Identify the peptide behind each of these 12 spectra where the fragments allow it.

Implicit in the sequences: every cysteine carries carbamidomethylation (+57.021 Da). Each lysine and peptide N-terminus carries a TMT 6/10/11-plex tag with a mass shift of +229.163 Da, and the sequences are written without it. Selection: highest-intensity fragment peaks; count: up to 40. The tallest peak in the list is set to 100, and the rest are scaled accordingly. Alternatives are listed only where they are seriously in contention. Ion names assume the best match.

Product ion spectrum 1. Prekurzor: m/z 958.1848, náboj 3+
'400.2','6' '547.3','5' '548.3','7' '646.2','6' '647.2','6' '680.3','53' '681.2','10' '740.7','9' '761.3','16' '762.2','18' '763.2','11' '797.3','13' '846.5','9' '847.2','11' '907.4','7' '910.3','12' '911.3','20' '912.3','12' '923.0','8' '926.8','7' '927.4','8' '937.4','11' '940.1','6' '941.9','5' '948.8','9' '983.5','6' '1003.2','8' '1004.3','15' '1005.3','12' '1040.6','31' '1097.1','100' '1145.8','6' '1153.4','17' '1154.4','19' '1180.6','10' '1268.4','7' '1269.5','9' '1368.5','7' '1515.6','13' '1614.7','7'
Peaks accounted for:
  680.3 y6
  907.4 y8 +NI
  1180.6 y10 +CI
  740.7 b11^2+
  797.3 b12^2+ +L
  847.2 b13^2+ +V
  927.4 b14^2+ +C
  983.5 b15^2+ +I
  1040.6 b16^2+ +N
  1097.1 b17^2+ +I
  1145.8 b18^2+ +P
  681.2 y6 iso1
Top hit: TDDVLLHQDVDLVCINIPPPLTR (0.90)
Calculated mass: 2871.5367 Da
Intensity explained: 48%
Cleavages seen: 8 of 22
Protein: Glucose-fructose oxidoreductase domain-containing protein 2 (Gfod2, Q9CYH5)
Observed mass: 2871.533 Da

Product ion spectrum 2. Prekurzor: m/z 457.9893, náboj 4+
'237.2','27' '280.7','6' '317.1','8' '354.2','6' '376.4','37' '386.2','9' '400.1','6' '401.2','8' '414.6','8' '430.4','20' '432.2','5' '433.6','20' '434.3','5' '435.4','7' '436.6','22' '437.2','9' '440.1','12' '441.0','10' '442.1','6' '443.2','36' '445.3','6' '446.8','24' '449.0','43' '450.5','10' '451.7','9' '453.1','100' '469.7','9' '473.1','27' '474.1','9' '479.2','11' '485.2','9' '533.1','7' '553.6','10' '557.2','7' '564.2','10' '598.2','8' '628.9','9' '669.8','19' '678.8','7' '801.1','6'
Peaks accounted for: no ion series assigned
Top hit: no peptide assigned
Observed mass: 1827.928 Da

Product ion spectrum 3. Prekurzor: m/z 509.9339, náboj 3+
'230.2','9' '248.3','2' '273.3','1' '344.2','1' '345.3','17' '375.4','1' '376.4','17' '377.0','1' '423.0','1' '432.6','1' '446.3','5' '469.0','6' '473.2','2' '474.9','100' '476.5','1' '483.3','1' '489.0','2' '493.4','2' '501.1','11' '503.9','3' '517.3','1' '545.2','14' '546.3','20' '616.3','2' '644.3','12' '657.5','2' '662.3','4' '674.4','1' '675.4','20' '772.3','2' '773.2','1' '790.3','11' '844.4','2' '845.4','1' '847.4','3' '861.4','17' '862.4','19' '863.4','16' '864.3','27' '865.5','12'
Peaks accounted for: no ion series assigned
Top hit: not identified
Observed mass: 1526.780 Da

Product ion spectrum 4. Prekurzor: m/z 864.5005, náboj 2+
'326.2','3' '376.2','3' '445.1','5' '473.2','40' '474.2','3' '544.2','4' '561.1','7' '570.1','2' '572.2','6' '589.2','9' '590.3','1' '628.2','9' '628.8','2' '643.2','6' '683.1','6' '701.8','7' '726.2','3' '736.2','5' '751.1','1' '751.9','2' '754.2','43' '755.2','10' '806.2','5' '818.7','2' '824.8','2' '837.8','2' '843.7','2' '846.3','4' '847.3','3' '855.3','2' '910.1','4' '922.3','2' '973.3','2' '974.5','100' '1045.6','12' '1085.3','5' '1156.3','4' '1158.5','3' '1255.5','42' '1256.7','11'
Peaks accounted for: no ion series assigned
Top hit: no peptide assigned
Observed mass: 1726.986 Da

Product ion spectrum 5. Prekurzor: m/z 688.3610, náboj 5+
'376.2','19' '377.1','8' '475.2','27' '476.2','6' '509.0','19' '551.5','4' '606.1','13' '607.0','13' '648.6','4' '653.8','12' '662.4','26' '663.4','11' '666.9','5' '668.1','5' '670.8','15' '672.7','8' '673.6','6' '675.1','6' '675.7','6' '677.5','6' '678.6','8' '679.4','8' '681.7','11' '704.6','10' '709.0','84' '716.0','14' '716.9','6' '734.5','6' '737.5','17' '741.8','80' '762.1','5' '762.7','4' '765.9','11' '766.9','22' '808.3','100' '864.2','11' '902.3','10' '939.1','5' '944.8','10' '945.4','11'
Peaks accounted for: no ion series assigned
Top hit: not identified
Observed mass: 3436.769 Da

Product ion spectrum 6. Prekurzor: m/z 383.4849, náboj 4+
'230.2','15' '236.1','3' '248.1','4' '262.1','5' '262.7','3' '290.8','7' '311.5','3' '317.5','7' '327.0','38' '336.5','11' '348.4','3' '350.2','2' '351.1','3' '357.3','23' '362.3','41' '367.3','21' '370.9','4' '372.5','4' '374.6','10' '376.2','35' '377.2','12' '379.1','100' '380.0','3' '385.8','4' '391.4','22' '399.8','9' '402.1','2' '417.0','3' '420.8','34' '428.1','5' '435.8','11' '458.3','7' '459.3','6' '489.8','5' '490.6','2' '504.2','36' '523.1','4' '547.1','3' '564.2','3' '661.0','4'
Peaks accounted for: no ion series assigned
Top hit: unidentified
Observed mass: 1529.910 Da

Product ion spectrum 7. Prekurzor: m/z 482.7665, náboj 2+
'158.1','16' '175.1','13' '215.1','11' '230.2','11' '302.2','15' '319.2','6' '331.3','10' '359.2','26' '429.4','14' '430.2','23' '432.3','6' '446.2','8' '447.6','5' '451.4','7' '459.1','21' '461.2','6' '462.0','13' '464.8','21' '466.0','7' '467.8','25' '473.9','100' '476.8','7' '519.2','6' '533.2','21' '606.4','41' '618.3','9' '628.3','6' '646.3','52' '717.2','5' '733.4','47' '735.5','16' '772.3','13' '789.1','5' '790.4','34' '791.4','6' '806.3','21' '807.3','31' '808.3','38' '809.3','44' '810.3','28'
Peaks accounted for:
  175.1 y1 +R
  319.2 y3 +SG
  432.3 y4 +L
  519.2 y5 +S
  606.4 y6 +S
  359.2 b1 +E
  446.2 b2 +S
  533.2 b3 +S
  646.3 b4 +L
  733.4 b5 +S
  790.4 b6 +G
  158.1 y1-NH3
  215.1 y2-NH3
  628.3 b4-H2O
  772.3 b6-H2O
  331.3 a1
  618.3 a4
  473.9 p-H2O^2+
  791.4 b6 iso1
Top hit: ESSLSGR (0.85)
Calculated mass: 963.5188 Da
Intensity explained: 54%
Cleavages seen: 6 of 6
Protein: Caskin-1 (Caskin1, Q6P9K8)
Observed mass: 963.518 Da

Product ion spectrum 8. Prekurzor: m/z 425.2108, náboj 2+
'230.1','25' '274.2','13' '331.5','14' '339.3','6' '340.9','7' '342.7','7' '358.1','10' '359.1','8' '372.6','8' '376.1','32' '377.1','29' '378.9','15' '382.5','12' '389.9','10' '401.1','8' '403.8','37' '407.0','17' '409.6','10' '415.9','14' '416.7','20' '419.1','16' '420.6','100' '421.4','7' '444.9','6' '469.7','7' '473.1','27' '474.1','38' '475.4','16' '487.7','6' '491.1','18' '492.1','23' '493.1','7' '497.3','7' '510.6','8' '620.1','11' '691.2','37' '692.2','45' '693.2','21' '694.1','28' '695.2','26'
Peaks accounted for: no ion series assigned
Top hit: none found
Observed mass: 848.407 Da

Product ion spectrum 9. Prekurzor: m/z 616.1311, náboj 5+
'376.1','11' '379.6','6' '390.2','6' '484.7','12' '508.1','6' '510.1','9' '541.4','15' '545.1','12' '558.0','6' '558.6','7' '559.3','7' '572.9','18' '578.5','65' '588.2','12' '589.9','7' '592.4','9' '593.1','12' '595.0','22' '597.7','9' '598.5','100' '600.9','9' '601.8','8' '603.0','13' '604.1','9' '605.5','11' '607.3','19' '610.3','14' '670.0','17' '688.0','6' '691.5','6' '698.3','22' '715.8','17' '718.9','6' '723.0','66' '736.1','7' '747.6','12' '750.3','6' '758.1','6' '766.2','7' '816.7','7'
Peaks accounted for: no ion series assigned
Top hit: no reliable match
Observed mass: 3075.619 Da

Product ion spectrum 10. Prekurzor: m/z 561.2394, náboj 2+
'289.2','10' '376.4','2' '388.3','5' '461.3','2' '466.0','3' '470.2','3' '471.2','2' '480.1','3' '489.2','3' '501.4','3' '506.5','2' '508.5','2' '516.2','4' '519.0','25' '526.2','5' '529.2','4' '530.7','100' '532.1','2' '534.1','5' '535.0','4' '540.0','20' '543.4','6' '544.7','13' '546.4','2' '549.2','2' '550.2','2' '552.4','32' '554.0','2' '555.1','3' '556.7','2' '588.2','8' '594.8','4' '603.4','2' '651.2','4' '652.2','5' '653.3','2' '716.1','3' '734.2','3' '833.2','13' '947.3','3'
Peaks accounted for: no ion series assigned
Top hit: unidentified
Observed mass: 1120.464 Da

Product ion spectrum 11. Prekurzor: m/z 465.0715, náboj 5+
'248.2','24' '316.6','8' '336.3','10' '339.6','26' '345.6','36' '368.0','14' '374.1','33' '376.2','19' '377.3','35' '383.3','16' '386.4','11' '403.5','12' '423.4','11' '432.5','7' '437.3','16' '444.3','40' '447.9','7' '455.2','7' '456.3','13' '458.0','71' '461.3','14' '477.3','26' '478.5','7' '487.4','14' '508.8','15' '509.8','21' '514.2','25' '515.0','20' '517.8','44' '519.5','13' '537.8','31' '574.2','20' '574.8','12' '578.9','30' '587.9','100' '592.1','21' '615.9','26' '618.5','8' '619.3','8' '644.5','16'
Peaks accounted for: no ion series assigned
Top hit: not identified
Observed mass: 2320.321 Da

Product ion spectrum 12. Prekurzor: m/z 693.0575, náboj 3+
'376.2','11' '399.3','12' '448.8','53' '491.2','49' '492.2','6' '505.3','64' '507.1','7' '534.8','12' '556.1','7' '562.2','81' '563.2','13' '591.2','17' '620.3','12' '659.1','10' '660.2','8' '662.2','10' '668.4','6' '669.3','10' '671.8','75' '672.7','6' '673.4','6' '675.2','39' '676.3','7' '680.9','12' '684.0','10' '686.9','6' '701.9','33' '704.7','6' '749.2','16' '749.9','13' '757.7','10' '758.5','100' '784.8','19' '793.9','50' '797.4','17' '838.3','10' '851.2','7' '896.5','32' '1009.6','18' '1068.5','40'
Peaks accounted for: no ion series assigned
Top hit: unknown
Observed mass: 2076.151 Da

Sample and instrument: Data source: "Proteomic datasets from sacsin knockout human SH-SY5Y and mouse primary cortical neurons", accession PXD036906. Sample origin: Mus musculus. Protein cleavage by trypsin. The experiment used CID for fragmentation. MS2 resolution: low (0.5 m/z tolerance).